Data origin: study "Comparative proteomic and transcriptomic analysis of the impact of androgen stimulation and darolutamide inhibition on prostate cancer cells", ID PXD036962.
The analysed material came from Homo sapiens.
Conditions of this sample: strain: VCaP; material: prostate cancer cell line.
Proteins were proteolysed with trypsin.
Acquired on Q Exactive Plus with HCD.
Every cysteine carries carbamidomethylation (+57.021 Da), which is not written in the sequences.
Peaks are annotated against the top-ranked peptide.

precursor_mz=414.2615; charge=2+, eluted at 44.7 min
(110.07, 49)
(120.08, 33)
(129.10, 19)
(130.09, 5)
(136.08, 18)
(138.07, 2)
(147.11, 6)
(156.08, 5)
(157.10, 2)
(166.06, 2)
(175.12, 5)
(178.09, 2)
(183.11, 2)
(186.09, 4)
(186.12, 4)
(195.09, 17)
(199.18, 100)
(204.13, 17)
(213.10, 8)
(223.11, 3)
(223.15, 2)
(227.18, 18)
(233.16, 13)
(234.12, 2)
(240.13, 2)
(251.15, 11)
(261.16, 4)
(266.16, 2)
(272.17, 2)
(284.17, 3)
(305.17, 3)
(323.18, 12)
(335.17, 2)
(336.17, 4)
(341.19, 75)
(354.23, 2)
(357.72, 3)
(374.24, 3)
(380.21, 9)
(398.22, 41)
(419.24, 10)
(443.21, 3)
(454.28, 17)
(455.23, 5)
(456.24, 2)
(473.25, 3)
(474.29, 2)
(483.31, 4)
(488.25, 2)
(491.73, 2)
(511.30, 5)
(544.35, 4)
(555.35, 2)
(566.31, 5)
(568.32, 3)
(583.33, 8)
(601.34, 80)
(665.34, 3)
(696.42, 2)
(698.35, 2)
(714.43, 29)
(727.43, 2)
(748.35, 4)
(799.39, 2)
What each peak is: [(110.07, "immonium H"), (120.08, "immonium F"), (129.10, "y1-H2O"), (130.09, "y1-NH3"), (147.11, "y1"), (186.12, "y2-H2O"), (195.09, "int(HG)"), (199.18, "a2"), (204.13, "y2"), (223.15, "int(LH-CO)"), (227.18, "b2"), (233.16, "int(IF-CO)"), (251.15, "int(LH)"), (261.16, "int(IF)"), (323.18, "y3-H2O"), (341.19, "y3"), (357.72, "y6++"), (374.24, "b3"), (398.22, "int(FLH)"), (454.28, "y4"), (511.30, "int(IFLH)"), (601.34, "y5"), (714.43, "y6")]
Peptide matches:
1. IIFLHGK (confident)
Elemental formula: C41H66N10O8
Precursor mass error: +2.3 ppm
Explained intensity: 78%
Bond coverage: 6 of 6
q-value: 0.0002
From protein: m7GpppX diphosphatase (DCPS, Q96C86)
Taxon: Homo sapiens